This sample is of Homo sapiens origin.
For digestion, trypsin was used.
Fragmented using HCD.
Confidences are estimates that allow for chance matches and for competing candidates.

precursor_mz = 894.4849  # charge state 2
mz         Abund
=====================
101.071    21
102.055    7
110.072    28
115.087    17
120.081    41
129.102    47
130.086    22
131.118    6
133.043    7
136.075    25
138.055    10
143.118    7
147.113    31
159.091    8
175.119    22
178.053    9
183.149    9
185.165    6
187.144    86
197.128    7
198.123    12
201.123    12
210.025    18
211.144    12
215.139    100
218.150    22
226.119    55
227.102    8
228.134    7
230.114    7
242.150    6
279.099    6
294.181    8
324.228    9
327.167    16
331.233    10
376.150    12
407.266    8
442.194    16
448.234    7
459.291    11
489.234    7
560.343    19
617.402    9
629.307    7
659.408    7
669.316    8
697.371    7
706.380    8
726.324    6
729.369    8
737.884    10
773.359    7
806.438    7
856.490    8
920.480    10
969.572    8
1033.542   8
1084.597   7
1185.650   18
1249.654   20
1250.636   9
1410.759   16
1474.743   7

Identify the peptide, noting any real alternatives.
TIVPQTDLNM[Oxidation]VTQLAK
Match probability: 0.99

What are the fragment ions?
* 147.11 = y1+
* 218.15 = y2+
* 331.23 = y3+
* 459.29 = y4+
* 560.34 = y5+
* 659.41 = y6+
* 806.44 = y7+
* 920.48 = y8+
* 1249.65 = y11+
* 1474.74 = y13+
* 737.88 = y13++
* 215.14 = b2+
* 129.10 = y1-H2O+
* 130.09 = y1-NH3+
* 201.12 = y2-NH3+
* 856.49 = y8-CH4SO+
* 969.57 = y9-CH4SO+
* 1084.60 = y10-CH4SO+
* 1185.65 = y11-CH4SO+
* 1410.76 = y13-CH4SO+
* 729.37 = y13-NH3++
* 197.13 = b2-H2O+
* 187.14 = a2+
* 327.17 = int. PQT
* 442.19 = int. PQTD
* 669.32 = int. PQTDLN
* 101.07 = Q immonium